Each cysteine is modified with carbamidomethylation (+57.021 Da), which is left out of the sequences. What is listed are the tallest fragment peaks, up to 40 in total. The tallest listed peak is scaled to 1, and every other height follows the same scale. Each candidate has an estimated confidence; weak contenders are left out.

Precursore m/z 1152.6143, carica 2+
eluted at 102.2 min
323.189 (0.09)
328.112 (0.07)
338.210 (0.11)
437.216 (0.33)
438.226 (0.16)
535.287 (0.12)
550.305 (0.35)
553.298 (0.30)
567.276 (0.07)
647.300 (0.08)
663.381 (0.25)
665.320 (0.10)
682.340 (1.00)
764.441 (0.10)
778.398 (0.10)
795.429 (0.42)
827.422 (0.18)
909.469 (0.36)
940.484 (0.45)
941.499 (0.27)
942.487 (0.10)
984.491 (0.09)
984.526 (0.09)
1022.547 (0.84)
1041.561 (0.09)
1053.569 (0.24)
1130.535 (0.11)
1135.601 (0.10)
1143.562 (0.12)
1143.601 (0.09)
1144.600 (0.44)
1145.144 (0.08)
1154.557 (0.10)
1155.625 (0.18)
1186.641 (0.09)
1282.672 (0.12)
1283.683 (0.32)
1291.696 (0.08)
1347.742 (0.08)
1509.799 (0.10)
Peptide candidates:
- [Gln->pyro-Glu]-QLLTNELNIQTINYILDFR	99%
Modified residues: cyclisation to pyroglutamate on the N-terminus | Formula: C105H166N26O32 | Monoisotopic mass: 2303.2161 Da | Explained intensity: 64% | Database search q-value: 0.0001 | Neutral mass: 2303.214 Da
Ions assigned:
323.189 (0.09) ?
328.112 (0.07) ?
338.210 (0.11) b3
437.216 (0.33) y3
438.226 (0.16) ?
535.287 (0.12) b5-H2O
550.305 (0.35) y4
553.298 (0.30) b5
567.276 (0.07) ?
647.300 (0.08) ?
663.381 (0.25) y5
665.320 (0.10) b6-NH3
682.340 (1.00) b6
764.441 (0.10) ?
778.398 (0.10) b7-NH3
795.429 (0.42) b7
827.422 (0.18) ?
909.469 (0.36) b8
940.484 (0.45) y7
941.499 (0.27) ?
942.487 (0.10) ?
984.491 (0.09) ?
984.526 (0.09) ?
1022.547 (0.84) b9
1041.561 (0.09) ?
1053.569 (0.24) y8
1130.535 (0.11) ?
1135.601 (0.10) ?
1143.562 (0.12) ?
1143.601 (0.09) parent-H2O^2+
1144.600 (0.44) ?
1145.144 (0.08) ?
1154.557 (0.10) ?
1155.625 (0.18) ?
1186.641 (0.09) ?
1282.672 (0.12) y10
1283.683 (0.32) ?
1291.696 (0.08) ?
1347.742 (0.08) b12-NH3
1509.799 (0.10) y12

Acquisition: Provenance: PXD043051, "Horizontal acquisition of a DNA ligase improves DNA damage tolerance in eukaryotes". In terms of species, the sample is from Adineta vaga. Recorded for this sample: material: whole animal soluble protein extract. Protease used: trypsin. Spectrometer: timsTOF Pro.